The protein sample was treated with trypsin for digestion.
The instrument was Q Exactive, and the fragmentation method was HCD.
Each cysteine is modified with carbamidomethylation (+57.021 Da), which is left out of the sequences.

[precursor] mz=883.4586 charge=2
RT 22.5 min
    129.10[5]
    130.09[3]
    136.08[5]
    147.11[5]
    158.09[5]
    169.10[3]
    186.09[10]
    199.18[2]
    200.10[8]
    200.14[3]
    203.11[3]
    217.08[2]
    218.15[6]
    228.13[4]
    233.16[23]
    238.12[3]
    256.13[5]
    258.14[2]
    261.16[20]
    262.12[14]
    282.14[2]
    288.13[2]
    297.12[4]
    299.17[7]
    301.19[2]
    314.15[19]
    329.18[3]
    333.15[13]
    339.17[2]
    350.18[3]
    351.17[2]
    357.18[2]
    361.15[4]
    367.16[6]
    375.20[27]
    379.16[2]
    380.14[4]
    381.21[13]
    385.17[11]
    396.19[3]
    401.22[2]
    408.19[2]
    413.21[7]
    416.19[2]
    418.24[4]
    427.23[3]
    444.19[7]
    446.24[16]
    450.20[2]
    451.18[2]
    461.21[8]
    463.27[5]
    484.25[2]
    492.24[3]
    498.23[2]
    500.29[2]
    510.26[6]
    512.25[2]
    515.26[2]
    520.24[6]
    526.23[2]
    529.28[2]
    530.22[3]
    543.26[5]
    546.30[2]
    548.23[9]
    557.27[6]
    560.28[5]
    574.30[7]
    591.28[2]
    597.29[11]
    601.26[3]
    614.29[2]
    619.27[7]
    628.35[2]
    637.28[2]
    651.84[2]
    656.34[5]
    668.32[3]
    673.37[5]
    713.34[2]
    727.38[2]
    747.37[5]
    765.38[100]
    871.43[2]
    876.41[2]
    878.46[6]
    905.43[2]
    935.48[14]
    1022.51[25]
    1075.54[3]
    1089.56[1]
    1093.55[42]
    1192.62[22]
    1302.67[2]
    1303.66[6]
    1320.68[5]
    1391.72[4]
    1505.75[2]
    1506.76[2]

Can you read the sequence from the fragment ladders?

Converting the precursor at m/z 883.4586 (2+) to neutral mass gives 1764.903 Da.

In the y series, reading runs from the C-terminus and begins at water plus a proton (19.018):
y1 147.11: +128.09 = K
y2 218.15: +71.04 = A
y3 381.21: +163.06 = Y
y4 510.26: +129.05 = E
y5 597.29: +87.03 = S
y6 668.32: +71.03 = A
y7 765.38: +97.06 = P
y8 878.46: +113.08 = L/I
y9 935.48: +57.02 = G
y10 1022.51: +87.03 = S
y11 1093.55: +71.04 = A
y12 1192.62: +99.07 = V
y13 1320.68: +128.06 = Q
y14 1391.72: +71.04 = A
y15 1505.75: +114.03 = N
From the final y ion to the full peptide (MH+): 260.16 = a gap that fits F + L/I (order open)

b ions: N-terminus first, starting mass one proton (1.007):
b2 261.16: +260.15 = a gap that fits F + L/I (order open)
b3 375.20: +114.04 = N
b4 446.24: +71.04 = A
b5 574.30: +128.06 = Q
b6 673.37: +99.07 = V

What the steps support is {260.15}NAQVASGLPASEYAK; they leave the rest open. Each L may be isoleucine.

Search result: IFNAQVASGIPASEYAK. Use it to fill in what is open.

- IF: calculated 260.152, observed 260.15
Its calculated mass is 1764.905 Da, and the precursor gives 1764.903.

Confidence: 0.99
Identified fragments: 765.38 = y7; 1093.55 = y11; 375.20 = b3; 1022.51 = y10; 233.16 = a2; 1192.62 = y12; 261.16 = b2; 314.15 = internal NAQ; 446.24 = b4; 262.12 = internal FN; 935.48 = y9; 381.21 = y3; 333.15 = internal FNA; 385.17 = internal PASE; 597.29 = y5; 186.09 = internal NA; 548.23 = internal PASEY; 461.21 = internal FNAQ; 200.10 = internal AQ; 619.27 = internal PASEYA; 299.17 = internal AQV; 574.30 = b5; 413.21 = internal NAQV; 1303.66 = y13-NH3; 218.15 = y2; 557.27 = b5-NH3; 510.26 = y4; 878.46 = y8; 129.10 = y1-H2O; 656.34 = b6-NH3; 747.37 = y7-H2O; 147.11 = y1; 256.13 = internal PAS; 158.09 = internal NA-CO; 1320.68 = y13; 673.37 = b6; 136.08 = Y immonium; 418.24 = a4; 228.13 = internal QV; 1391.72 = y14; 380.14 = internal SEY; 169.10 = internal PA; 200.14 = y2-H2O; 668.32 = y6; 238.12 = internal PAS-H2O; 1075.54 = y11-H2O; 130.09 = y1-NH3; 492.24 = y4-H2O; 329.18 = internal ASGI; 1506.76 = y15 isotope; 1505.75 = y15; 727.38 = b7-NH3; 451.18 = internal ASEY; 651.84 = y13-H2O 2+; 871.43 = b9-NH3; 546.30 = a5; 217.08 = internal SE; 258.14 = internal VAS; 1302.67 = y13-H2O